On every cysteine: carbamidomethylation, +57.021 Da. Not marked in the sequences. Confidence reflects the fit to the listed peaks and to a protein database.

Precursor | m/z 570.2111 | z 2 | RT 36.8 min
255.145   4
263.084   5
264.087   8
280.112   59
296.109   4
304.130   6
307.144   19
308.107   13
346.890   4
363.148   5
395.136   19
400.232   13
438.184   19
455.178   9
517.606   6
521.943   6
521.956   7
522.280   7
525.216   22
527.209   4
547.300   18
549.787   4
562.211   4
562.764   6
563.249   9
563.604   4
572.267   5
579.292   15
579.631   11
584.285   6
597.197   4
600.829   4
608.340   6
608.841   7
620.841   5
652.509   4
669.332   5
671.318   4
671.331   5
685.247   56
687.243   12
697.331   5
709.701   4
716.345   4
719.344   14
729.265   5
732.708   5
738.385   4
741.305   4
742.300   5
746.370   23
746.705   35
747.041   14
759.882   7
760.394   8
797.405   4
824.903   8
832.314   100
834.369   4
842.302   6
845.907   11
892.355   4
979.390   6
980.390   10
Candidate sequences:
#1 CFFCSMCK | firm, 99%
Mods: only the fixed ones; Molecular formula: C47H70N12O13S4; Calculated mass: 1138.4068 Da; Matched intensity: 45%
Interpreted peaks: y_2 +CK = 307.14; y_3 +M = 438.18; y_4 +S = 525.22; y_5 +C = 685.25; y_6 +F = 832.31; y_7 +F = 979.39; b_2 +CF = 308.11; b_3 +F = 455.18; b_4-H2O = 597.20; a_2 = 280.11; int. FCS = 395.14

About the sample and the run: The sample analysed here came from Adineta vaga. The sample: material: whole animal soluble protein extract. Proteolysis was carried out with trypsin. The mass spectrometer used for acquisition was timsTOF Pro.